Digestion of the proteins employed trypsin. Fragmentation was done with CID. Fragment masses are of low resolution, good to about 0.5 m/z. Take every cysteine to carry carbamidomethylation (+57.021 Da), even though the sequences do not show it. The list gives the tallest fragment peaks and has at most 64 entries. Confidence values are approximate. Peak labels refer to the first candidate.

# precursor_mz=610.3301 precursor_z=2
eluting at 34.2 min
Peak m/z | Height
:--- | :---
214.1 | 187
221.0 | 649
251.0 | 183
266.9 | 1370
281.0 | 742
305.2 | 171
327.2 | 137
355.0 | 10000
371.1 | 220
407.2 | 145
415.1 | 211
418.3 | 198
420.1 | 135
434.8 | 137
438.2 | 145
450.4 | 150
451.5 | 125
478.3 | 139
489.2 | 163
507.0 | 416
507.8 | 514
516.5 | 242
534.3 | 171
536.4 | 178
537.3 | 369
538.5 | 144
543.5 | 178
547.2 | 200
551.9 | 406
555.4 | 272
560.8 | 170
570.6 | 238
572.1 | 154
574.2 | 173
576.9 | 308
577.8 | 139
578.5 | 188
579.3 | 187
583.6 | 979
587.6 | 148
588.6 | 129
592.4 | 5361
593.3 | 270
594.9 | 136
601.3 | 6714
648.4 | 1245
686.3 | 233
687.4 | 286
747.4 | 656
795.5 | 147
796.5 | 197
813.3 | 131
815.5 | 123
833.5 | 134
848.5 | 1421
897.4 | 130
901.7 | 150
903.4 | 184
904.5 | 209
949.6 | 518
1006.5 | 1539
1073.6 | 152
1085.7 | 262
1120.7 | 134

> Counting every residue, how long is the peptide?
The peptide is 12 residues long.

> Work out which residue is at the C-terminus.
Lysine, written K.

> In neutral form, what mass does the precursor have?
Mass (neutral) 1218.646 Da, computed as (m/z − 1.00728) × 2.

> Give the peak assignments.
[(355.0, "b4-NH3"), (551.9, "y11-H2O++"), (555.4, "b6-NH3"), (601.3, "precursor-H2O++"), (648.4, "y6"), (747.4, "y7"), (848.5, "y8"), (949.6, "y9"), (1006.5, "y10")]

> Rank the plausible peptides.
VNGTTVTELGTK
Conf.: 99%

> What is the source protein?
Pseudouridine synthase (rluB, A0A0H3K887), residues 34 to 45.

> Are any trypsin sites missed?
No site was missed.

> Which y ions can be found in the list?
y6, y7, y8, y9 and y10.

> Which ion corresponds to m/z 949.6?
m/z 949.6 represents y9, namely the last 9 residues (TTVTELGTK), charge 1+.